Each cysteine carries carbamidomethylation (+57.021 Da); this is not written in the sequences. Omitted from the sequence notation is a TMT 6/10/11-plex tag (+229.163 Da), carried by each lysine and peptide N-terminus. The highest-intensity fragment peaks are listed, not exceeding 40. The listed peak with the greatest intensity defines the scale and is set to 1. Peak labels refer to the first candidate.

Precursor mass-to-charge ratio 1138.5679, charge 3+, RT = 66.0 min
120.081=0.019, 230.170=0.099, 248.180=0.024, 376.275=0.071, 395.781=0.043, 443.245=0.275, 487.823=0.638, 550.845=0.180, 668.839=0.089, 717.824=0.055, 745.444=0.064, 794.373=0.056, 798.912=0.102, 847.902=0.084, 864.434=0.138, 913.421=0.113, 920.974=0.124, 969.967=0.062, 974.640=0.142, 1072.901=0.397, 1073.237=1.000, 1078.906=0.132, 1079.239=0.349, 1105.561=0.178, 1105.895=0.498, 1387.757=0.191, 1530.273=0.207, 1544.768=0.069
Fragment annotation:
mz,ion
376.275,y1
395.781,y3++
974.640,y5
487.823,y5++
794.373,b5
717.824,b11++
847.902,b13++
913.421,b14++
969.967,b15++
550.845,y7-H3PO4++
745.444,y10-H3PO4++
1387.757,y21-H3PO4++
443.245,b3-H3PO4
668.839,b11-H3PO4++
798.912,b13-H3PO4++
864.434,b14-H3PO4++
920.974,b15-H3PO4++
120.081,imm F
230.170,intact tag
Potential peptides: {"SGS[Phospho]PRPTEPTDFLMLFEGS[Phospho]PSGKK isolated at M+1": "likely, 80%", "S[Phospho]GSPRPTEPTDFLMLFEGS[Phospho]PSGKK isolated at M+1": "unlikely, 10%"}
The site of the modification is ambiguous.
Organism: Homo sapiens
Precursor neutral mass: 3412.682 Da (M+1 peak)

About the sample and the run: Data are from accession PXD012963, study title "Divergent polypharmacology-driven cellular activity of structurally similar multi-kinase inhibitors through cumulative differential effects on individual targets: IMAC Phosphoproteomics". Source species: Homo sapiens. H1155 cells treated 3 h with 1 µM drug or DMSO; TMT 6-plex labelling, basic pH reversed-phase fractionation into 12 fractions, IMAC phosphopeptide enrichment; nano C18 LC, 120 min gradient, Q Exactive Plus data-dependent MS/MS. The sample: strain: NCI-H1155; material: cells; health: lung cancer cell line; dose: 1 µM; time: 3 h; extract: IMAC phosphopeptide enrichment; tmt channels: DMSO vehicle, foretinib, cabozantinib (duplicates each). Peptides were produced with trypsin as the protease.